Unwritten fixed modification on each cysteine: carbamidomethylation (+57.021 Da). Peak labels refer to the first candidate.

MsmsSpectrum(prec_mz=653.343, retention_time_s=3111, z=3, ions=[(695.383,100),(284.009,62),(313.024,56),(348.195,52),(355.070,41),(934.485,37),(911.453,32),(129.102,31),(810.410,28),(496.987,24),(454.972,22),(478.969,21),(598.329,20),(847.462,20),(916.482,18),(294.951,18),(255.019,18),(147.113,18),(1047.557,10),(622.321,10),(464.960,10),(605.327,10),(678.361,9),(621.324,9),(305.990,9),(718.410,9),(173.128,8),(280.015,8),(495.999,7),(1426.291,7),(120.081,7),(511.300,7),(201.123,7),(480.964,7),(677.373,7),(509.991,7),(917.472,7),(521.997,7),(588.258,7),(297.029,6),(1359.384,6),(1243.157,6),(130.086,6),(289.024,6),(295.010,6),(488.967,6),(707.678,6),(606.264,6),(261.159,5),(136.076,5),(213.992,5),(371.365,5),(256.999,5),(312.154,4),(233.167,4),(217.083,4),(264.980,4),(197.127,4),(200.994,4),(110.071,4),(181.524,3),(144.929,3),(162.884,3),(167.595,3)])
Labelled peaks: [(695.383, "y6"), (348.195, "y6^2"), (934.485, "b8"), (911.453, "y8"), (129.102, "y1-H2O"), (810.410, "y7"), (598.329, "y5"), (847.462, "b7"), (916.482, "b8-H2O"), (147.113, "y1"), (1047.557, "b9"), (605.327, "b5"), (678.361, "y6-NH3"), (718.410, "b6"), (173.128, "SL-CO internal"), (120.081, "F immonium"), (511.300, "y4"), (201.123, "SL internal"), (677.373, "y6-H2O"), (917.472, "b8-NH3"), (130.086, "y1-NH3"), (261.159, "LF internal"), (233.167, "LF-CO internal"), (217.083, "SE internal"), (110.071, "H immonium")]
Best match: KLFSELESLTDPSLNHK
Reliability: secure, 99%
Also possible: nothing close
Molecular formula: C87H140N22O29 | Theoretical neutral mass: 1957.0157 Da | Intensity explained: 51% | Bond coverage: 10 of 16 | Residues the ladder does not order: K1-E5, L14-H16

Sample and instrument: Taxon: Homo sapiens. Enzyme: trypsin. Fragmentation mode: HCD.